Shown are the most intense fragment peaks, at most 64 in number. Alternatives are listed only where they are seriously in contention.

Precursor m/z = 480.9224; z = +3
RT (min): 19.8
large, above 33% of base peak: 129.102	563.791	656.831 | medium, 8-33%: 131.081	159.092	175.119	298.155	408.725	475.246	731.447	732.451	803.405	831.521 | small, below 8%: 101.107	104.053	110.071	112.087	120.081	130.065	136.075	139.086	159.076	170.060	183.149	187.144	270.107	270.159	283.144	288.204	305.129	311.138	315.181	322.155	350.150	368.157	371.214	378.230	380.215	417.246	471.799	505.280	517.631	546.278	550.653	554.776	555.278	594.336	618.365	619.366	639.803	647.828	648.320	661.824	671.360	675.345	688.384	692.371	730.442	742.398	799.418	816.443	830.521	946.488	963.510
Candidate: KWYFGAGGSVGRR (secure)
Formula: C66H97N21O16
Error: +2.2 ppm
Backbone bonds with an ion: 7 of 12
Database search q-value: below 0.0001
Source protein: YD repeat protein (Amuc_2152, B2UPT2)
Position in protein: 14-26
Measured neutral mass: 1439.745 Da
Order taken from the database: G7-R12
Fragment annotation: 101.107 is a(1); 112.087 is Imm-R-NH3; 120.081 is Imm-F; 136.075 is Imm-Y; 159.092 is Imm-W; 175.119 is y(1); 283.144 is int. YF-CO; 298.155 is b(2)-NH3; 311.138 is int. YF; 315.181 is b(2); 322.155 is int. WY-CO; 350.150 is int. WY; 371.214 is y(3)-NH3; 380.215 is y(8)++; 408.725 is y(9)++; 475.246 is precursor-NH3+++; 555.278 is y(11)-NH3++; 563.791 is y(11)++; 647.828 is y(12)-H2O++; 648.320 is y(12)-NH3++; 656.831 is y(12)++; 671.360 is y(7)-NH3; 688.384 is y(7); 742.398 is y(8)-NH3; 799.418 is y(9)-NH3; 816.443 is y(9); 946.488 is y(10)-NH3; 963.510 is y(10)

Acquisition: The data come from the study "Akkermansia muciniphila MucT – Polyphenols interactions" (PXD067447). The sample was prepared from Akkermansia muciniphila ATCC BAA-835. Experimental condition: strain: MucT (ATCC BAA-835); material: cells; medium: basal medium; treatment: vehicle control; time: 21 h. Enzyme used for proteolysis: trypsin. Setup: Orbitrap Exploris 480, HCD.